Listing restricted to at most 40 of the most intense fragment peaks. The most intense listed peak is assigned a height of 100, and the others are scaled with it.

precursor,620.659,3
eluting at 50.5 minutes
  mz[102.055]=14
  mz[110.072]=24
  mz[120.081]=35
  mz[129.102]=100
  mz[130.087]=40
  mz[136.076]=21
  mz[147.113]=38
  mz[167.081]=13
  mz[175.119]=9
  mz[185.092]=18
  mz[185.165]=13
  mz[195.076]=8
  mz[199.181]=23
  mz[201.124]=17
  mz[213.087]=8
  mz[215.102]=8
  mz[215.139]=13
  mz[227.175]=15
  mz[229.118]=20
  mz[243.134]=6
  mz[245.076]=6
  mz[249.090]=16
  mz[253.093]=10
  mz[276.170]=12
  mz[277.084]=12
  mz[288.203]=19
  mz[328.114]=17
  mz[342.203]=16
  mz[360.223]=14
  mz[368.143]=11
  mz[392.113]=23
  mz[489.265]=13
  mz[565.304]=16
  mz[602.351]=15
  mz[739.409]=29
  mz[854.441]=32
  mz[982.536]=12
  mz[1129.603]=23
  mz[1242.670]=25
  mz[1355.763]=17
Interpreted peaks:
- y1 +K, 147.11
- y4 +GGV, 360.22
- y5 +E, 489.27
- y6 +L, 602.35
- y7 +H, 739.41
- y8 +D, 854.44
- y9 +K, 982.54
- y10 +F, 1129.60
- y10²⁺, 565.30
- y11 +L, 1242.67
- y12 +L, 1355.76
- b2 +M[Oxidation]E, 277.08
- b3 +D, 392.11
- y1-H2O, 129.10
- y1-NH3, 130.09
- b2-CH4SO, 213.09
- b3-CH4SO, 328.11
- a2, 249.09
- internal-IL-CO, 199.18
- internal-DI-CO, 201.12
- internal-LE-CO, 215.14
- internal-IL, 227.18
- internal-DI, 229.12
- internal-LE, 243.13
- internal-ED, 245.08
- internal-DH, 253.09
- internal-FK, 276.17
- internal-DIL, 342.20
- imm. E, 102.06
- imm. H, 110.07
- imm. F, 120.08
Candidate sequences:
1. M[Oxidation]EDILLFKDHLEGGVK (secure)
PTMs: oxidation on M1; Matched intensity: 85%; Cleavages seen: 12 of 15; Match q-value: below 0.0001; Source protein: Deoxyribose-phosphate aldolase (deoC, A0AAE6IUU8); Residues: 165-180; Observed mass: 1858.955 Da; Residues whose order the peaks leave open: M1-E2, G13-V15

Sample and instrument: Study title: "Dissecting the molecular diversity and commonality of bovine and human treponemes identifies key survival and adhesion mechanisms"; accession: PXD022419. The proteins were cleaved with trypsin. MS used: Q Exactive.